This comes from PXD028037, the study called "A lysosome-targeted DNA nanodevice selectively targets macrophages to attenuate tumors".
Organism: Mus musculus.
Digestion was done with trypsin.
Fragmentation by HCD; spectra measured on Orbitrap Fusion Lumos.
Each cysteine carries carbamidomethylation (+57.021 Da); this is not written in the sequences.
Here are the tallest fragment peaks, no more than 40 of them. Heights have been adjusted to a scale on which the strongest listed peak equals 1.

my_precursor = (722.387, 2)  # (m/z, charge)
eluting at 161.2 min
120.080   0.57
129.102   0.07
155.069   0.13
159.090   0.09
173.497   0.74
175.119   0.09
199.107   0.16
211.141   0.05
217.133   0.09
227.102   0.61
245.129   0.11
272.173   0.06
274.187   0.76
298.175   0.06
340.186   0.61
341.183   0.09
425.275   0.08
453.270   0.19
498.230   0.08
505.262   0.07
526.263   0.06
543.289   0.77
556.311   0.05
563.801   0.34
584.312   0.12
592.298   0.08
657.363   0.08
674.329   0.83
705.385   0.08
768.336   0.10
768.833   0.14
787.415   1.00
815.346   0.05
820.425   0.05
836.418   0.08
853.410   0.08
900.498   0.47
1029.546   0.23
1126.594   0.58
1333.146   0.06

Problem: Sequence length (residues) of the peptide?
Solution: Number of residues: 13.

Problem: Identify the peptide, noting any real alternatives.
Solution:
- LGFPEIIMPGDVR | 99%

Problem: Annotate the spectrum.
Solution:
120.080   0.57 imm. F
129.102   0.07 ?
155.069   0.13 ?
159.090   0.09 ?
173.497   0.74 ?
175.119   0.09 y1+
199.107   0.16 int. PE-CO
211.141   0.05 ?
217.133   0.09 int. FP-CO
227.102   0.61 int. PE
245.129   0.11 int. FP
272.173   0.06 ?
274.187   0.76 y2+
298.175   0.06 ?
340.186   0.61 int. PEI
341.183   0.09 ?
425.275   0.08 ?
453.270   0.19 int. PEII
498.230   0.08 ?
505.262   0.07 ?
526.263   0.06 b5-H2O+
543.289   0.77 y5+
556.311   0.05 ?
563.801   0.34 y10++
584.312   0.12 int. PEIIM
592.298   0.08 ?
657.363   0.08 b6+
674.329   0.83 y6+
705.385   0.08 ?
768.336   0.10 ?
768.833   0.14 ?
787.415   1.00 y7+
815.346   0.05 ?
820.425   0.05 ?
836.418   0.08 ?
853.410   0.08 ?
900.498   0.47 y8+
1029.546   0.23 y9+
1126.594   0.58 y10+
1333.146   0.06 ?

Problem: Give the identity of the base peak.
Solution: The ion at m/z 787.415 is y7+, corresponding to the last 7 residues (IMPGDVR), charge 1+.

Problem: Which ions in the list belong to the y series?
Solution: y1, y2, y5, y6, y7, y8, y9 and y10.

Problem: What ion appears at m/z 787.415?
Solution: The ion y7+ accounts for m/z 787.415: the last 7 residues (IMPGDVR), charge 1+.